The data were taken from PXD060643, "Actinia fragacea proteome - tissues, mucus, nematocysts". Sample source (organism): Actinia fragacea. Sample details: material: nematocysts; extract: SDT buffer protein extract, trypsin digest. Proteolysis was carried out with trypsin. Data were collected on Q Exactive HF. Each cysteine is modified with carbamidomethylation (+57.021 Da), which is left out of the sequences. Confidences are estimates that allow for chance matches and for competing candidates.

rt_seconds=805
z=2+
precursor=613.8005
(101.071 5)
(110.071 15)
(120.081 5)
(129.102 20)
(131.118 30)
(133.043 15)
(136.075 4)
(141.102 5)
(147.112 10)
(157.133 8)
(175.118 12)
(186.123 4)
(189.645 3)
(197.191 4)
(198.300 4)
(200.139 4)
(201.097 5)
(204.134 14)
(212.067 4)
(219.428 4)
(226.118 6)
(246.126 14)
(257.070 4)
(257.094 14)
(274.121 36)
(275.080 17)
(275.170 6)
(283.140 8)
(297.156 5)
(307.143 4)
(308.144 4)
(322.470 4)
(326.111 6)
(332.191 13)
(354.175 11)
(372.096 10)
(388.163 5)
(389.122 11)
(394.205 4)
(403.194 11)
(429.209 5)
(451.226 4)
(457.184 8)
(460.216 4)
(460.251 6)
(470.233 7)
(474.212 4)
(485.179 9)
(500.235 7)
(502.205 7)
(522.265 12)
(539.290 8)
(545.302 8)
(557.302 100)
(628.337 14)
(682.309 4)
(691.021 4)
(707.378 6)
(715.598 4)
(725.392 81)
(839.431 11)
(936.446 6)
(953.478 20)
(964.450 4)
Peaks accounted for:
y1 +K 147.11
y2 +G 204.13
y3 +A 275.17
y4 +G 332.19
y5 +Q 460.25
y6 +P 557.30
y7 +A 628.34
y8 +P 725.39
y9 +N 839.43
y10 +N 953.48
b2 +LC 274.12
b3 +N 388.16
b4 +N 502.21
y1-H2O 129.10
y2-H2O 186.12
y10-NH3 936.45
b4-NH3 485.18
a2 246.13
a4 474.21
PQ internal 226.12
CN internal 275.08
NPA internal 283.14
APQ internal 297.16
APQG internal 354.18
CNN internal 389.12
PAPQ internal 394.21
PAPQG internal 451.23
PAPQGA internal 522.27
Q immonium 101.07
C(cam) immonium 133.04
Match: LCNNPAPQGAGK 0.99
Chemical formula: C50H83N17O17S
Monoisotopic mass: 1225.5874 Da
Explained intensity: 67%
Backbone bonds with an ion: 10 of 11
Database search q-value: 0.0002